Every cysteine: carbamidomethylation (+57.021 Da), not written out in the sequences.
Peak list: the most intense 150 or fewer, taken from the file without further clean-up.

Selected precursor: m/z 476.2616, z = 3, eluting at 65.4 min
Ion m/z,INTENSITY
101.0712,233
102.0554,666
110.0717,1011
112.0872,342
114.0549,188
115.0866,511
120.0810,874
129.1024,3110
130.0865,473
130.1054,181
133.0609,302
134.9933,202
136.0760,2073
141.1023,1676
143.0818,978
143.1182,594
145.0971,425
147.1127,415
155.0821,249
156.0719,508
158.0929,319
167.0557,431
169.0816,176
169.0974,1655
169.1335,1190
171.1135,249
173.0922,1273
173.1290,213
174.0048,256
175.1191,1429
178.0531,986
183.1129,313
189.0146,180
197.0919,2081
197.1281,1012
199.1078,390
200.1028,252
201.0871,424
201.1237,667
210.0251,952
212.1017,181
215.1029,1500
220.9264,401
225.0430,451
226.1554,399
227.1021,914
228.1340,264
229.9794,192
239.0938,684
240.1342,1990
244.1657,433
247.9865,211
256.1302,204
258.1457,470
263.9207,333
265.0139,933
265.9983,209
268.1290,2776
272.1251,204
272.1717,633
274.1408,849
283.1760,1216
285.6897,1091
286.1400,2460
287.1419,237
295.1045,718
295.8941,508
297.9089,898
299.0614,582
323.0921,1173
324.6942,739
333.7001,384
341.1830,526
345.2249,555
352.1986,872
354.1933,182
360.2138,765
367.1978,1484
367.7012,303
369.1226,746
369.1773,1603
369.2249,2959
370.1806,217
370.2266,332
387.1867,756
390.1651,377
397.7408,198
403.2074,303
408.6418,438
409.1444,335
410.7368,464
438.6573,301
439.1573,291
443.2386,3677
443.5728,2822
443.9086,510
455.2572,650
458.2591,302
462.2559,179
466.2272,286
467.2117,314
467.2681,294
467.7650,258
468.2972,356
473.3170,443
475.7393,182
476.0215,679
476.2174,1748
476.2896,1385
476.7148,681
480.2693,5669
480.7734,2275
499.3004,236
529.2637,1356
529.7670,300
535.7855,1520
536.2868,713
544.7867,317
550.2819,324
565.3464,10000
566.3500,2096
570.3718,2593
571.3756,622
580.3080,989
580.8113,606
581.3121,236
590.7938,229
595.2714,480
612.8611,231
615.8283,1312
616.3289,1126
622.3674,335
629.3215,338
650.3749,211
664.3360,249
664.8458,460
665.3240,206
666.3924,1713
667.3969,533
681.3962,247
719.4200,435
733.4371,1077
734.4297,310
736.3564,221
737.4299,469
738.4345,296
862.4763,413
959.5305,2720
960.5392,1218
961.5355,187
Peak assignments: 175.12 (y(1) +R) | 345.22 (y(3) +GI) | 473.32 (y(4) +K) | 570.37 (y(5) +P) | 285.69 (y(5)++) | 733.44 (y(6) +Y) | 862.48 (y(7) +E) | 959.53 (y(8) +P) | 480.27 (y(8)++) | 544.79 (y(9)++ +E) | 580.31 (y(10)++ +A) | 615.83 (y(11)++ +A) | 443.24 (y(12)+++ +P) | 197.13 (b(2) +VP) | 158.09 (y(1)-NH3) | 535.79 (y(9)-H2O++) | 169.13 (a(2)) | 240.13 (int(PAA)) | 272.13 (int(AAE)) | 283.18 (int(PKG)) | 369.18 (int(PAAE)) | 390.17 (int(PEY)) | 466.23 (int(PAAEP)) | 595.27 (int(PAAEPE)) | 102.06 (E immonium) | 112.09 (R-NH3 immonium) | 136.08 (Y immonium) | 370.18 (int(PAAE) iso1) | 443.57 (y(12)+++ iso1) | 443.91 (y(12)+++ iso2) | 480.77 (y(8)++ iso1) | 536.29 (y(9)-H2O++ iso1) | 571.38 (y(5) iso1) | 580.81 (y(10)++ iso1) | 581.31 (y(10)++ iso2) | 616.33 (y(11)++ iso1) | 960.54 (y(8) iso1) | 961.54 (y(8) iso2)
Top candidate: VPAAEPEYPKGIR (very high, 99%)
PTMs: none; Molecular formula: C65H103N17O19; Explained intensity: 36%; Measured neutral mass: 1425.763 Da

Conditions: Organisms in this study: Homo sapiens and Mus musculus. Digested with trypsin. Instrument for these spectra: Q Exactive.